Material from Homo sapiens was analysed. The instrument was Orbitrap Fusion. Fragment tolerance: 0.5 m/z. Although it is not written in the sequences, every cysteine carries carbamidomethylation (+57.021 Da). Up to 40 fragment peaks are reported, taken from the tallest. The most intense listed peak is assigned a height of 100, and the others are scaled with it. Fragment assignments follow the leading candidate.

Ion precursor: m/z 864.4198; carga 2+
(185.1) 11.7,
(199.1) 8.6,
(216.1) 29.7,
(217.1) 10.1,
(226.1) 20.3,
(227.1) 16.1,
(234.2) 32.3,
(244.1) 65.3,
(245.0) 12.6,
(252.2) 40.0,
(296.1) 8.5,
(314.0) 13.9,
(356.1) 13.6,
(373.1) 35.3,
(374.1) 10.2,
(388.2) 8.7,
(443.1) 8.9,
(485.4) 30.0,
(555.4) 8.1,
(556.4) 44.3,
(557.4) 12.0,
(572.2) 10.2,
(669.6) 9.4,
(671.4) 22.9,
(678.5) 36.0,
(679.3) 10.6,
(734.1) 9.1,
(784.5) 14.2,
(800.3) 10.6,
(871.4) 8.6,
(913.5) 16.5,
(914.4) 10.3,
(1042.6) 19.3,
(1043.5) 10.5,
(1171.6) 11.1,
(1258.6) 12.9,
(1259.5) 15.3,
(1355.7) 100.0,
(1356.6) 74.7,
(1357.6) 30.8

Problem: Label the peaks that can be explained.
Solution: 216.1 = a2, 226.1 = b2-H2O, 234.2 = y2-H2O, 244.1 = b2, 252.2 = y2, 356.1 = b3-NH3, 373.1 = b3, 374.1 = b3 isotope, 388.2 = y3, 485.4 = y4, 556.4 = y5, 557.4 = y5 isotope, 671.4 = y6, 678.5 = y12 2+, 734.1 = y13-H2O 2+, 784.5 = y7, 913.5 = y8, 914.4 = y8 isotope, 1042.6 = y9, 1043.5 = y9 isotope, 1171.6 = y10, 1258.6 = y11, 1355.7 = y12, 1356.6 = y12 isotope

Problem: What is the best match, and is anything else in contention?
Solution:
1. NEEPSEEEIDAPK[+8.0142]PK[+8.0142], probability 0.99

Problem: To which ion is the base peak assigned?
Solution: The annotation at m/z 1355.7 is y12, which stands for the last 12 residues (PSEEEIDAPKPK), charge 1+.

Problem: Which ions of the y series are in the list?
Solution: y2, y3, y4, y5, y6, y7, y8, y9, y10, y11 and y12.

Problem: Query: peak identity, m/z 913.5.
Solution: What appears at m/z 913.5 is y8, namely the last 8 residues (EIDAPKPK), charge 1+.